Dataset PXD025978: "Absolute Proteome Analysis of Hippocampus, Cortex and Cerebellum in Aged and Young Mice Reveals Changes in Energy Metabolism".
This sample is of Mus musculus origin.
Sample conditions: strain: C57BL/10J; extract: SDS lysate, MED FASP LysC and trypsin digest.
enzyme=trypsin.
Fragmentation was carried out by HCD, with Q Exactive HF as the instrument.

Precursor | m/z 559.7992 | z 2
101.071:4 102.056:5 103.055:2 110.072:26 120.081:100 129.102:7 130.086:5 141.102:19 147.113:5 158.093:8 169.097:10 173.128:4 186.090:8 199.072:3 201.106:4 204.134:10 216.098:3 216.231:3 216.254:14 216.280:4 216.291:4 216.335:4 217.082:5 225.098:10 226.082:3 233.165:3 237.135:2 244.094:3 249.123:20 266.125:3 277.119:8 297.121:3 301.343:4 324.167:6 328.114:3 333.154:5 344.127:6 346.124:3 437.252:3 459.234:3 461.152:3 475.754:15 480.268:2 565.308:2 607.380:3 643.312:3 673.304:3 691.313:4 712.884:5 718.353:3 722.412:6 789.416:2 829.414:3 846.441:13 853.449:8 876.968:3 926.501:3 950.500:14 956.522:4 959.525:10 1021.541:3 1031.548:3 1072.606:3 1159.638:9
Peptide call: PAPMDLSFIK
Confidence: high, 99%
Other possibilities: none
Modified residues: none
Calculated mass: 1117.5842 Da
Precursor mass error: -0.3 ppm
Explained intensity: 44%
Bond coverage: 6 of 9
Source protein: Ryanodine receptor 2 (Ryr2, E9Q401)
Location: 978-987
Species: Mus musculus
Neutral mass: 1117.584 Da
Peaks accounted for: 120.081 [imm. F] | 129.102 [y1-H2O+] | 130.086 [y1-NH3+] | 141.102 [a2+] | 147.113 [y1+] | 169.097 [b2+] | 344.127 [internal PMD] | 475.754 [y8++] | 607.380 [y5+] | 691.313 [internal PMDLSF] | 722.412 [y6+] | 853.449 [y7+] | 950.500 [y8+] | 1021.541 [y9+]